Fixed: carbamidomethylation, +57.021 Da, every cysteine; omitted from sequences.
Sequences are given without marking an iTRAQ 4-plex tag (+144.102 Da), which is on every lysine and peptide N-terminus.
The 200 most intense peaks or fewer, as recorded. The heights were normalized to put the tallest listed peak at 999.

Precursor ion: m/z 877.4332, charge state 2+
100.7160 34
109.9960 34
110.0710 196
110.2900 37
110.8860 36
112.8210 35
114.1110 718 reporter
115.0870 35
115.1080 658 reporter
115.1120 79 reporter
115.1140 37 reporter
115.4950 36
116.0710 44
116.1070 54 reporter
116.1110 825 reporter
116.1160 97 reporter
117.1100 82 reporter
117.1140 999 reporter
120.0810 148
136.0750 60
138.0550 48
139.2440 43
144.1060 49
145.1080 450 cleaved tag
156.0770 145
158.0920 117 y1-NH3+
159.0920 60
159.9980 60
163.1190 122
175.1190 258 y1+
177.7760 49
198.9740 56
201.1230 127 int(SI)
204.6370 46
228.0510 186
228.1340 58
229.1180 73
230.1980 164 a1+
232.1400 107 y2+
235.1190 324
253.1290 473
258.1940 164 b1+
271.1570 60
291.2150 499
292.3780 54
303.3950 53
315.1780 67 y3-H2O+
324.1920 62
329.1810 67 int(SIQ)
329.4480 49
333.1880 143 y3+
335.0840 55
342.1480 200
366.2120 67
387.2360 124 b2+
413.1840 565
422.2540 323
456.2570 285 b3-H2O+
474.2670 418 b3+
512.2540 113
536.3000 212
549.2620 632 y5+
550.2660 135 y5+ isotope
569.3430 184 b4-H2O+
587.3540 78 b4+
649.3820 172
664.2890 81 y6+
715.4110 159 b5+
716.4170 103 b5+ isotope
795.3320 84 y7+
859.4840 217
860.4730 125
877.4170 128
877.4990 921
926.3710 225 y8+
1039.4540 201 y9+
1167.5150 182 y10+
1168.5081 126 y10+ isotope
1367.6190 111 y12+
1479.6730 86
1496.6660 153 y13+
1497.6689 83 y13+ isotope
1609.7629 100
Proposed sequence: IESIQLMMDSETGR
Probability: 0.99
Mods: only the fixed ones
Formula: C69[13C]3H124N19[15N]O26S2
Calculated mass: 1752.8508 Da
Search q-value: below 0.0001
From protein: RNA-binding protein 39 (Rbm39, Q8VH51)
Residues: 276-289
Measured neutral mass: 1752.852 Da
Order taken from the database: S10-E11

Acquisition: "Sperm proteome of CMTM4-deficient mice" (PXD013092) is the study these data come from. This one is from Mus musculus. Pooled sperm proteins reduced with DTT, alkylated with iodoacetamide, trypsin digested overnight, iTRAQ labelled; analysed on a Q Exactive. Recorded for this sample: material: sperm; itraq mix: Cmtm4 knockout and wild type. Peptides were produced with trypsin as the protease. The instrument was Q Exactive.